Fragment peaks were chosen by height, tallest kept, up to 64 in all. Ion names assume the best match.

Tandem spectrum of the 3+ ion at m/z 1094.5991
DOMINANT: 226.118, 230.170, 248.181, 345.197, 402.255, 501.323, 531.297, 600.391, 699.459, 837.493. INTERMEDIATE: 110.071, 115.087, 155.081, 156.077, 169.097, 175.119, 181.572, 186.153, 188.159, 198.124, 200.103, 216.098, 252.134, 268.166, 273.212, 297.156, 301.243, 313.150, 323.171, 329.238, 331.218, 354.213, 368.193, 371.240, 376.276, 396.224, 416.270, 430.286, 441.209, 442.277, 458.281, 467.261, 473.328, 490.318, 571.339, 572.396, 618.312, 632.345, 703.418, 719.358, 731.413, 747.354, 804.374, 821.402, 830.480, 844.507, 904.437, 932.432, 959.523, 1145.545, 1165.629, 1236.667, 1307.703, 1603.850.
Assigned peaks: 230.170 = tag ion, 600.391 = b4, 699.459 = b5, 501.323 = b3, 837.493 = y8, 402.255 = b2, 297.156 = internal AQP, 1603.850 = y16, 473.328 = a3, 331.218 = b1, 175.119 = y1, 368.193 = internal AQPA, 354.213 = y3-NH3, 396.224 = internal PGIQ, 313.150 = internal PQS, 467.261 = internal PGIQA, 441.209 = internal PQSQ, 442.277 = y4, 371.240 = y3, 572.396 = a4, 268.166 = internal PGI, 1165.629 = y11, 1236.667 = y12, 1307.703 = y13
Top candidate: [TMT6plex]-TAVVVPQSQAQPATAPQAAAAQEPGIQAPVR 90%
Mods: a TMT 6/10/11-plex tag on the N-terminus
Formula: C140[13C]4H238N41[15N]O45
Precursor error: +0.7 ppm
Explained intensity: 51%
Bonds covered: 13 of 30
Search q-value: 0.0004
Protein: AP2 associated kinase 1 (Aak1, A0A571BDM4)
Measured neutral mass: 3280.775 Da

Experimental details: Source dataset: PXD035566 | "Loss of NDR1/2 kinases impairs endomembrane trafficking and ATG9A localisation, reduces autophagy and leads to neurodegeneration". Sample organism: Mus musculus. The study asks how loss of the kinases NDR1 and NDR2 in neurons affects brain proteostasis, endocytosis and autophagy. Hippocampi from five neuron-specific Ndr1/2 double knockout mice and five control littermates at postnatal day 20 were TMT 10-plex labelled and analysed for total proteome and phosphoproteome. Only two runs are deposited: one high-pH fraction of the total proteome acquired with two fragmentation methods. Sample conditions: strain: C57BL/6J background; material: hippocampus; time: postnatal day 20; extract: total proteome (phospho-enrichment flow-through), high-pH reversed-phase fraction; tmt mix: 5 control and 5 Ndr1/2 double knockout hippocampi; fraction: high-pH fraction 4. Proteolysis: trypsin. The peptide ions were fragmented by HCD; the mass spectrometer was Orbitrap Eclipse.